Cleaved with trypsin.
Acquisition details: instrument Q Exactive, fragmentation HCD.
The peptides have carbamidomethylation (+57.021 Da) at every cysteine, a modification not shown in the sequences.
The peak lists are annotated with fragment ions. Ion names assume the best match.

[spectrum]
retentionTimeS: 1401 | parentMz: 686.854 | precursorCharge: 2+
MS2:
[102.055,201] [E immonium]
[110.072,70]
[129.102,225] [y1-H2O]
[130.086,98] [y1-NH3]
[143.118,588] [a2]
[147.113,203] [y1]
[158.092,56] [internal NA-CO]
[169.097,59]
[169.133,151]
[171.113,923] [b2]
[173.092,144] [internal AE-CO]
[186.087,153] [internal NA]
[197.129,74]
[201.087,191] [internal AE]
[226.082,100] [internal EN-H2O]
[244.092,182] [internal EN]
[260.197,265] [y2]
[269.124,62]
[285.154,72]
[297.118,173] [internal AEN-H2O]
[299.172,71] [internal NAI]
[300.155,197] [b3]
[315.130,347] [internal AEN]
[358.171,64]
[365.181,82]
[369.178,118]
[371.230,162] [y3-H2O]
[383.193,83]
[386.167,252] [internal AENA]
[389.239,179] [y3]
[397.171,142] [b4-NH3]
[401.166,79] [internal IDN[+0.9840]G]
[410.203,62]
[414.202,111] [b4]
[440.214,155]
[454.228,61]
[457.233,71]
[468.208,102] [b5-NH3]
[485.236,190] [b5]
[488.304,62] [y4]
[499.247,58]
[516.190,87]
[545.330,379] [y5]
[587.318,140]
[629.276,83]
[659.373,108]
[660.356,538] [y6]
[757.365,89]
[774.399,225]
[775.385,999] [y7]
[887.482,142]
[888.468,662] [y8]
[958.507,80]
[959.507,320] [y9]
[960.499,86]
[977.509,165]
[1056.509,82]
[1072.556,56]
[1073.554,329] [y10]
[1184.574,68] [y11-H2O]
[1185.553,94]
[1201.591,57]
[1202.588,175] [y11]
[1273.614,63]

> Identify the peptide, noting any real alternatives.
VAENAIDN[+0.9840]GVELK [0.98]